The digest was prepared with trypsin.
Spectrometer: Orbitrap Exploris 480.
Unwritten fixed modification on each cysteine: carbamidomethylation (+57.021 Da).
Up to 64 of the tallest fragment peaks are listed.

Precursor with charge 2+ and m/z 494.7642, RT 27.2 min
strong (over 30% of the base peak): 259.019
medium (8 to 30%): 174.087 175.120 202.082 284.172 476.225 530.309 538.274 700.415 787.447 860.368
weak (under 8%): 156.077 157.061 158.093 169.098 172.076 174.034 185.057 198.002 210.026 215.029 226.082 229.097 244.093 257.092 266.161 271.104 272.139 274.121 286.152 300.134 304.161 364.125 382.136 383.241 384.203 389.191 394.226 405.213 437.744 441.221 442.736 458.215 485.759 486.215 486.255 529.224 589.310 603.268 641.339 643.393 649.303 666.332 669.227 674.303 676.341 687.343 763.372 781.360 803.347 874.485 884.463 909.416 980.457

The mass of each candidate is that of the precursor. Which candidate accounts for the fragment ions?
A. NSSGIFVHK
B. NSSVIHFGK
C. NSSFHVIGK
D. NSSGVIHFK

A, sequence NSSGIFVHK. Matching b and y ions: 10 for A, 6 for B, 6 for C and 7 for D.

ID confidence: confident
Peaks accounted for:
  174.087 a2+
  185.057 b2-NH3+
  202.082 b2+
  266.161 y2-H2O+
  271.104 b3-H2O+
  284.172 y2+
  383.241 y3+
  384.203 internal-FVH
  394.226 y7++
  405.213 internal-SGIF
  437.744 y8++
  485.759 p-H2O++
  486.255 p-NH3++
  530.309 y4+
  643.393 y5+
  687.343 b7-H2O+
  700.415 y6+
  787.447 y7+
  874.485 y8+